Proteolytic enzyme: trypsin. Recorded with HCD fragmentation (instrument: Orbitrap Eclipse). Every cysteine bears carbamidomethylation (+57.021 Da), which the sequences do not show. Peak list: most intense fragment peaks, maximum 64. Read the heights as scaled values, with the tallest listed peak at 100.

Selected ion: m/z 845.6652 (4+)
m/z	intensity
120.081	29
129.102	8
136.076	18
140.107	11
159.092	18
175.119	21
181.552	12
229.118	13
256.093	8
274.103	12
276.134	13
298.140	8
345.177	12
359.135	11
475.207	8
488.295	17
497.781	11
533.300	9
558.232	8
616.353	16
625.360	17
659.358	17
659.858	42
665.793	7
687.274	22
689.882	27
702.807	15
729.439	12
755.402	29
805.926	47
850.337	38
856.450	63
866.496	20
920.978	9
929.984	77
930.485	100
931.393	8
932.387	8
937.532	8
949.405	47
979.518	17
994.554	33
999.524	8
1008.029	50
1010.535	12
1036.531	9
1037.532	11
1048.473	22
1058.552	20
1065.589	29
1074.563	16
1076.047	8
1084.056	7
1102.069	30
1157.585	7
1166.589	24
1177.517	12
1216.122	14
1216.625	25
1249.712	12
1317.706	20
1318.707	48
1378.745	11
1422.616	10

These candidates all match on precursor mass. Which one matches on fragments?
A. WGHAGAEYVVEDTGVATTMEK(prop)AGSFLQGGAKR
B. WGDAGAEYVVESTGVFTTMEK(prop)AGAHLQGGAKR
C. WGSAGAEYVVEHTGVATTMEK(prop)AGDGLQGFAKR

B = WGDAGAEYVVESTGVFTTMEK(prop)AGAHLQGGAKR. Match counts for b and y ions: 4 for A, 32 for B and 1 for C.

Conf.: probable, 90%
Labelled peaks:
120.08  Imm-F
136.08  Imm-Y
159.09  Imm-W
175.12  y(1)
229.12  int(VE)
345.18  int(STGV)
359.14  b(3)
488.30  y(5)
497.78  y(10)^2
533.30  y(11)^2
558.23  b(6)
616.35  y(6)
625.36  y(12)^2
687.27  b(7)
689.88  y(13)^2
729.44  y(7)
755.40  y(14)^2
805.93  y(15)^2
850.34  b(8)
856.45  y(16)^2
866.50  y(8)
920.98  y(17)-H2O^2
929.98  y(17)^2
930.49  y(17)^2 isotope
931.39  b(9)-H2O
937.53  y(9)
949.41  b(9)
979.52  y(18)^2
994.55  y(10)
999.52  y(19)-NH3^2
1008.03  y(19)^2
1048.47  b(10)
1058.55  y(20)^2
1065.59  y(11)
1102.07  y(21)^2
1157.59  y(22)-H2O^2
1166.59  y(22)^2
1177.52  b(11)
1216.12  y(23)^2
1216.63  y(23)^2 isotope
1249.71  y(12)
1378.75  y(13)
1422.62  b(14)